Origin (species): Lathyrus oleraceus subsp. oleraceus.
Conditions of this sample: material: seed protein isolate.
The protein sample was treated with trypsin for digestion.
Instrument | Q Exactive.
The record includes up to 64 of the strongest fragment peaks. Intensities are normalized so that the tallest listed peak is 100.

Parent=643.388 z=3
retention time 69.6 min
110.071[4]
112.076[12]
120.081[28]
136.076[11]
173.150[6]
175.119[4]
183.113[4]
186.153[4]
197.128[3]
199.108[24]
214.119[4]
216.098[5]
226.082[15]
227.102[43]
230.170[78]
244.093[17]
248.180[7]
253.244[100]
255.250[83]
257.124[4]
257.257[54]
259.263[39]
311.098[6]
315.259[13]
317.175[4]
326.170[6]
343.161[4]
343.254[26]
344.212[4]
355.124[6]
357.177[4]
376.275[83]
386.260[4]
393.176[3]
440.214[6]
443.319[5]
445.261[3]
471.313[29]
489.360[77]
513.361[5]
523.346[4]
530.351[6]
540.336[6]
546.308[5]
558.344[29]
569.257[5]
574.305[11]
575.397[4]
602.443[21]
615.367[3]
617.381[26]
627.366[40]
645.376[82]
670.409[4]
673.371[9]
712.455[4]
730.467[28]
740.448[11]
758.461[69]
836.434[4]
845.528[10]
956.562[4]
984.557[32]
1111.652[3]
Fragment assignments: 376.275: y1 +K(tmt) | 489.360: y2 +I | 602.443: y3 +I | 845.528: y5 +NE | 343.254: b1 +(tmt)-L | 471.313: b2 +Q | 558.344: b3 +S | 645.376: b4 +S | 758.461: b5 +L | 984.557: b7 +PE | 540.336: b3-H2O | 627.366: b4-H2O | 740.448: b5-H2O | 315.259: a1 | 443.319: a2 | 530.351: a3 | 617.381: a4 | 730.467: a5 | 956.562: a7 | 199.108: internal PE-CO | 214.119: internal VN | 216.098: internal QS | 226.082: internal NE-H2O | 227.102: internal PE | 244.093: internal NE | 326.170: internal PEV | 343.161: internal EVN | 357.177: internal NEI | 440.214: internal PEVN | 569.257: internal PEVNE | 230.170: intact tag
Sequence: (tmt)-LQSSLPEVNEIIK(tmt)
Est. probability: 0.99
Calculated mass: 1927.1396 Da
Intensity explained: 64%
Bonds covered: 10 of 12
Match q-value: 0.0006
Stretches of unproven order: P6-E7, N9-E10